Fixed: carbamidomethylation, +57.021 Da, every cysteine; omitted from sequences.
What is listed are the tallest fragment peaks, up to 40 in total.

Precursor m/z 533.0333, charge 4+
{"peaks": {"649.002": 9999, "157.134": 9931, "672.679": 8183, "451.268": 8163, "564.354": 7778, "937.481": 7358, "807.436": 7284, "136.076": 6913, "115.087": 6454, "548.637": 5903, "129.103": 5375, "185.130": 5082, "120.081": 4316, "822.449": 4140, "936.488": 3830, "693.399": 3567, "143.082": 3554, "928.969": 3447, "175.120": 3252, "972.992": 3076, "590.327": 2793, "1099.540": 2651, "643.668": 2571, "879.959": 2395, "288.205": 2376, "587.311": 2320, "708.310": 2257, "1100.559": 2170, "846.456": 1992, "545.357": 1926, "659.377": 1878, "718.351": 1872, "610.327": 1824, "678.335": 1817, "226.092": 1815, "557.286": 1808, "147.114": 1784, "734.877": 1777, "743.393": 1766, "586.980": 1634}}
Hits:
- LAADDFRLKYENELYLR (99%)
Mods: none | Formula: C97H149N25O29 | Precursor mass error: +4.1 ppm | Share of listed intensity explained: 79% | Cleavages seen: 13 of 16 | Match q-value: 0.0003 | Protein: Keratin, type I cytoskeletal 19-like (LOC110074850, A0ABM5GRU0) | Protein positions: 231-247 | Order not shown by the fragments: F6-K9
Ions assigned: internal AA-CO 115.087; immonium F 120.081; immonium Y 136.076; internal AA 143.082; a2 157.134; y1 175.120; b2 185.130; y2 288.205; y3 451.268; internal FRLK 545.357; y12^3 548.637; y4 564.354; y13^3 586.980; y13^3 M+1 587.311; y15^3 649.002; y16^3 672.679; y5 693.399; y6 807.436; y12^2 822.449; y13^2 879.959; y14-NH3^2 928.969; y7 936.488; y14^2 937.481; y15^2 972.992; y8 1099.540

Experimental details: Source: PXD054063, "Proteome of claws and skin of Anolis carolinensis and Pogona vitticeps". Species listed for the study: Anolis carolinensis and Pogona vitticeps. The study tests whether genes linked to claws (hair keratin homologs and epidermal differentiation complex genes EDYM1 and EDCCs) are expressed as proteins in lizard claws. Claws or claw-bearing toes and skin of the green anole and bearded dragon were compared by shotgun proteomics. Proteins were subjected to digestion with trypsin. Acquisition: HCD on Orbitrap Exploris 480.